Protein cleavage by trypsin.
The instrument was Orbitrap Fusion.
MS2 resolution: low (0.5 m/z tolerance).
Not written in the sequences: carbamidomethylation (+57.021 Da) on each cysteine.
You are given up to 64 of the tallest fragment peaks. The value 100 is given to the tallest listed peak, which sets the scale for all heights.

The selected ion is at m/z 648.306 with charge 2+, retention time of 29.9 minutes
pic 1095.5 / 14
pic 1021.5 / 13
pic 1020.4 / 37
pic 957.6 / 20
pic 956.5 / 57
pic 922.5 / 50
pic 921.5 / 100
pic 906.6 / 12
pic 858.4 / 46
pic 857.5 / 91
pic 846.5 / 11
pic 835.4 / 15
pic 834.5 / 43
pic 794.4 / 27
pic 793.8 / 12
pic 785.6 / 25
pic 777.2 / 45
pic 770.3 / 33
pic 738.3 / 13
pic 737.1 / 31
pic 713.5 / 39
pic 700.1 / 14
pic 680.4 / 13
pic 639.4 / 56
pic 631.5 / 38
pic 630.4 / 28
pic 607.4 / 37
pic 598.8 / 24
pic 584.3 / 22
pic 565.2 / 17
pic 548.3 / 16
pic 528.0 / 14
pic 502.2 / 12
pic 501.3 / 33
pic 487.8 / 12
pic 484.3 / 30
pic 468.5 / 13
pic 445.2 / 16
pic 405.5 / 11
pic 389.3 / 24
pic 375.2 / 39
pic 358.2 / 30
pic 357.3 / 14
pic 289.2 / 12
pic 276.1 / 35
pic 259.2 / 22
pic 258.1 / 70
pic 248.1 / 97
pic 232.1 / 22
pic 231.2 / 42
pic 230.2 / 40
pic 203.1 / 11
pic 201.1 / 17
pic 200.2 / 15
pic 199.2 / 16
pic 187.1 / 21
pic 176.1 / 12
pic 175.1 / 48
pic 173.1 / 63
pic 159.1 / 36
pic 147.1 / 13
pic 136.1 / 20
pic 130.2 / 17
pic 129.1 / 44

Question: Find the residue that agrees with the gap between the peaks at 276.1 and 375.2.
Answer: The gap equals 99.1 and corresponds to valine (V), which has a residue mass of 99.1.

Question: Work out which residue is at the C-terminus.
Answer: Arginine, written R.

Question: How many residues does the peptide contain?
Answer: The peptide has 12 residues.

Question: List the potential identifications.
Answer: QFVSGPDTAM(+15.99)AR
Chance of being right: 0.99

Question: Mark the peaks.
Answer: 175.1 [y1], 565.2 [y5], 680.4 [y6], 777.2 [y7], 389.3 [y7²⁺], 834.5 [y8], 921.5 [y9], 1020.4 [y10], 584.3 [y11²⁺], 276.1 [b2], 375.2 [b3], 548.3 [y5-NH3], 258.1 [b2-H2O], 357.3 [b3-H2O], 358.2 [b3-NH3], 445.2 [b4-NH3], 501.3 [b5-H2O], 248.1 [a2], 639.4 [p-H2O²⁺], 835.4 [y8+i], 922.5 [y9+i], 1021.5 [y10+i]

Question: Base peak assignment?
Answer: Peak at m/z 921.5, assigned y9: the last 9 residues (SGPDTAMAR), charge 1+.

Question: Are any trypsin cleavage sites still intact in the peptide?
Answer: Missed sites: 0.